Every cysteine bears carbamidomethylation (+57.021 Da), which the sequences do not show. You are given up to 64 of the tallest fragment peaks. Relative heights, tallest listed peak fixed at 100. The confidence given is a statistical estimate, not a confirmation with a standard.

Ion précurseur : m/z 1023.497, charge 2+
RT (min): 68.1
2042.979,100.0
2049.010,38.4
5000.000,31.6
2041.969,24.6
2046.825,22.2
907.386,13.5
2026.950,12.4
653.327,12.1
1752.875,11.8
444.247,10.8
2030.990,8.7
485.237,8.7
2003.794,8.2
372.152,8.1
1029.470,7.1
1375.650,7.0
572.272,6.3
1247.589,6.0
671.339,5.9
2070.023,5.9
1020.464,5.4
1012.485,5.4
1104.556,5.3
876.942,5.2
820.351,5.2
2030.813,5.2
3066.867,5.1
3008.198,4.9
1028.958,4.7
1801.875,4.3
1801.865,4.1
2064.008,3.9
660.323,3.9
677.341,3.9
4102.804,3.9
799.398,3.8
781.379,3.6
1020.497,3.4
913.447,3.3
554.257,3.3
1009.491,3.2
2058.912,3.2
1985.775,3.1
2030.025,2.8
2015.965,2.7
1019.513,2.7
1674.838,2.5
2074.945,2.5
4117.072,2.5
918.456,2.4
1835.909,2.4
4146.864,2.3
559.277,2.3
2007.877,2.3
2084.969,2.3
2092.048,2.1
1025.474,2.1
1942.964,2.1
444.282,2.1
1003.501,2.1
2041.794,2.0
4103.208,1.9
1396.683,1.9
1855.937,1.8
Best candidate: NEQLSVQNILSCTDPEAK
Assignment confidence: high
Modifications: only the fixed ones; Molecular formula: C84H140N24O33S; Theoretical neutral mass: 2044.9735 Da; Share of listed intensity explained: 23%; Bonds covered: 12 of 17; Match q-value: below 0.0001; Precursor neutral mass: 2044.979 Da
Matched peaks:
2042.979,100.0 <?>
2049.010,38.4 <?>
5000.000,31.6 <?>
2041.969,24.6 <?>
2046.825,22.2 <?>
907.386,13.5 <y8>
2026.950,12.4 <?>
653.327,12.1 <b6-18>
1752.875,11.8 <?>
444.247,10.8 <y4>
2030.990,8.7 <?>
485.237,8.7 <b4>
2003.794,8.2 <?>
372.152,8.1 <b3>
1029.470,7.1 <?>
1375.650,7.0 <y12>
572.272,6.3 <b5>
1247.589,6.0 <y11>
671.339,5.9 <b6>
2070.023,5.9 <?>
1020.464,5.4 <y9>
1012.485,5.4 <?>
1104.556,5.3 <?>
876.942,5.2 <?>
820.351,5.2 <y7>
2030.813,5.2 <?>
3066.867,5.1 <?>
3008.198,4.9 <?>
1028.958,4.7 <?>
1801.875,4.3 <?>
1801.865,4.1 <?>
2064.008,3.9 <?>
660.323,3.9 <y6>
677.341,3.9 <?>
4102.804,3.9 <?>
799.398,3.8 <b7>
781.379,3.6 <y14^2+>
1020.497,3.4 <?>
913.447,3.3 <b8>
554.257,3.3 <b5-18>
1009.491,3.2 <b9-17>
2058.912,3.2 <?>
1985.775,3.1 <?>
2030.025,2.8 <?>
2015.965,2.7 <?>
1019.513,2.7 <?>
1674.838,2.5 <y15>
2074.945,2.5 <?>
4117.072,2.5 <?>
918.456,2.4 <?>
1835.909,2.4 <?>
4146.864,2.3 <?>
559.277,2.3 <y5>
2007.877,2.3 <?>
2084.969,2.3 <?>
2092.048,2.1 <?>
1025.474,2.1 <?>
1942.964,2.1 <?>
444.282,2.1 <?>
1003.501,2.1 <?>
2041.794,2.0 <?>
4103.208,1.9 <?>
1396.683,1.9 <?>
1855.937,1.8 <?>

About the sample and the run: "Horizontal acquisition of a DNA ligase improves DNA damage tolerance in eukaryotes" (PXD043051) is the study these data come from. The biological source of the sample is Adineta vaga. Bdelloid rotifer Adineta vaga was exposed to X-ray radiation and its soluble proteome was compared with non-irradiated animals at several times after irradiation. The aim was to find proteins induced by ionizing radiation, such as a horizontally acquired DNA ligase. Conditions of this sample: material: whole animal soluble protein extract. Enzyme used for proteolysis: trypsin. Instrument of acquisition: timsTOF Pro.